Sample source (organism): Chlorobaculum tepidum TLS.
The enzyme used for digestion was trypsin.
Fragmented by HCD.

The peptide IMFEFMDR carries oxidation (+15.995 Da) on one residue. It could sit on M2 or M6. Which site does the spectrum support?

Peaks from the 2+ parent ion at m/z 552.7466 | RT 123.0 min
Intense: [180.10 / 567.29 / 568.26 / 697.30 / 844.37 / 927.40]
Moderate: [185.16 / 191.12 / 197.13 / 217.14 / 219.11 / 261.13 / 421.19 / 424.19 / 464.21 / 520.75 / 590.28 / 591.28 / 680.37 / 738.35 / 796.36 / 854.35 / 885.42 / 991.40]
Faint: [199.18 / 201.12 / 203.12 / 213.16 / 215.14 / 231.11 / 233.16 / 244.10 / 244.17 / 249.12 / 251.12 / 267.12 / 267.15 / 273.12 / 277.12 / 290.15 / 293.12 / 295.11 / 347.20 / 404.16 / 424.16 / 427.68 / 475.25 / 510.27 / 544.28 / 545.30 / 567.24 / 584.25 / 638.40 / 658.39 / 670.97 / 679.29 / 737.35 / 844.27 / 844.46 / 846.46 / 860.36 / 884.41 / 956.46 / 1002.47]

M2 bears the modification, and the peptide is IM[+15.9949]FEFMDR. M2 fits y4 at 568.26, y5 at 697.30 and y6 at 844.37; the alternative, M6, fails to.

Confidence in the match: 99%
Ion assignments: 290.15 is y2; 421.19 is y3; 568.26 is y4; 697.30 is y5; 844.37 is y6; 991.40 is y7; 261.13 is b2; 273.12 is y2-NH3; 404.16 is y3-NH3; 679.29 is y5-H2O; 927.40 is y7-CH4SO; 197.13 is b2-CH4SO; 520.75 is precursor-CH4SO 2+; 424.16 is internal M[+15.9949]FE; 424.19 is internal FEF